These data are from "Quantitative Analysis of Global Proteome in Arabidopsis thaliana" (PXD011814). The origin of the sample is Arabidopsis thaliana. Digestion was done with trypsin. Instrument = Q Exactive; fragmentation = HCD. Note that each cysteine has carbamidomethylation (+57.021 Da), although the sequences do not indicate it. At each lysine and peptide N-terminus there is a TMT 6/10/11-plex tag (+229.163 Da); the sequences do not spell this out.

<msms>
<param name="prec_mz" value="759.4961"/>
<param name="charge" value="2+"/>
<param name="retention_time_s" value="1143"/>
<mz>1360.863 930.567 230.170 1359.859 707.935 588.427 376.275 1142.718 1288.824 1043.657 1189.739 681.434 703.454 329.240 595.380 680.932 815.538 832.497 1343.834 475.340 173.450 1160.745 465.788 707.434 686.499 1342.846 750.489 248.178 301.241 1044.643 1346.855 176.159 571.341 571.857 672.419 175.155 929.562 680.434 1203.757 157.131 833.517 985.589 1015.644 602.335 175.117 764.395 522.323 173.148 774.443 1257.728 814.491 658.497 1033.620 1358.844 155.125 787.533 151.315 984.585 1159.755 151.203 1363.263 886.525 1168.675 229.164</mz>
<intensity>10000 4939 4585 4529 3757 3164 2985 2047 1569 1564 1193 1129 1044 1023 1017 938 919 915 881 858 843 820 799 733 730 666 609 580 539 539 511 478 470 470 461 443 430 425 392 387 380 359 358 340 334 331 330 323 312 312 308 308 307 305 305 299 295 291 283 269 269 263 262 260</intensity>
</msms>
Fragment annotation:
y1	376.275
y2	475.340
y3	588.427
y4	703.454
y5	832.497
y6	1189.739
y6(2+)	595.380
b1	329.240
b2	686.499
b3	815.538
b4	930.567
b4(2+)	465.788
b5	1043.657
b5(2+)	522.323
b6	1142.718
b6(2+)	571.857
y5-H2O	814.491
a1	301.241
a2	658.497
a3	787.533
prec-H2O(2+)	750.489
int(KED)	602.335
tag ion	230.170
Proposed peptide: VKEDIVK (confidence 0.99)
PTMs: only the fixed ones
Explained intensity: 46%
Order not fixed by the main ion series: none